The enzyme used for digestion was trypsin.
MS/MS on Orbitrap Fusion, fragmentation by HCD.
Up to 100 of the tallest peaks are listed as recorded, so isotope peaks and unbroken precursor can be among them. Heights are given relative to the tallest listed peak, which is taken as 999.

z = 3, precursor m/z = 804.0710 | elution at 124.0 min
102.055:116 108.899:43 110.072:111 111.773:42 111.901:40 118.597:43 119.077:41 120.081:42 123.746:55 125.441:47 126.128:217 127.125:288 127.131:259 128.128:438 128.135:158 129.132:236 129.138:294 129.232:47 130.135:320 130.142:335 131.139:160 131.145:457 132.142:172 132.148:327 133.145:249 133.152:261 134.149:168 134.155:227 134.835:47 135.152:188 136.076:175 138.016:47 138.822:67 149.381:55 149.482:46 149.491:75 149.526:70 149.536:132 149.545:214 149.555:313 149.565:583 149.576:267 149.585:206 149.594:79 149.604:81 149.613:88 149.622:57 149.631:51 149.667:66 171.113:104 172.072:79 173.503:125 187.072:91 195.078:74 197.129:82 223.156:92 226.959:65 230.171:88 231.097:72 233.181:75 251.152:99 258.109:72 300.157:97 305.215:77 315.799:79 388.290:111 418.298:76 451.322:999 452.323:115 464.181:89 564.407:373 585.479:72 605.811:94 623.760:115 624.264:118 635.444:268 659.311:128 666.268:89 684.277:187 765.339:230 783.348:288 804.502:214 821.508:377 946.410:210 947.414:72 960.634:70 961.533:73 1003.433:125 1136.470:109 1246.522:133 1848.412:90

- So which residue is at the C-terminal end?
  K, that is, lysine.

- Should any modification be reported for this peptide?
  Yes. Mods: carbamidomethylation on C4 and a TMTpro tag on K19.

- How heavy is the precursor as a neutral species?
  Taking the proton mass 1.00728 off the m/z and then multiplying by 3 gives 2409.191 Da.

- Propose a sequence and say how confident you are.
  * HIDC(cam)ASVYGNETEIGEALK(tmtpro) (99%)

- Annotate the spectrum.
  Imm-E = 102.055, Imm-H = 110.072, reporter = 126.128, reporter = 127.125, reporter = 127.131, reporter = 128.128, reporter = 128.135, reporter = 129.132, reporter = 129.138, reporter = 130.135, reporter = 130.142, reporter = 131.139, reporter = 131.145, reporter = 132.142, reporter = 132.148, reporter = 133.145, reporter = 133.152, reporter = 134.149, reporter = 134.155, reporter = 135.152, Imm-Y = 136.076, int IG = 171.113, int GN = 172.072, int GE = 187.072, a2 = 223.156, int ET = 231.097, b2 = 251.152, int GEA = 258.109, int EIG = 300.157, tag ion = 305.215, y1 = 451.322, y1 isotope = 452.323, int YGNE = 464.181, y2 = 564.407, b11++ = 623.760, b11++ isotope = 624.264, y3 = 635.444, b6-H2O = 666.268, b6 = 684.277, b7-H2O = 765.339, b7 = 783.348, y5 = 821.508, b8 = 946.410, b8 isotope = 947.414, b9 = 1003.433, b11 = 1246.522

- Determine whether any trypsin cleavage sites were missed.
  None present.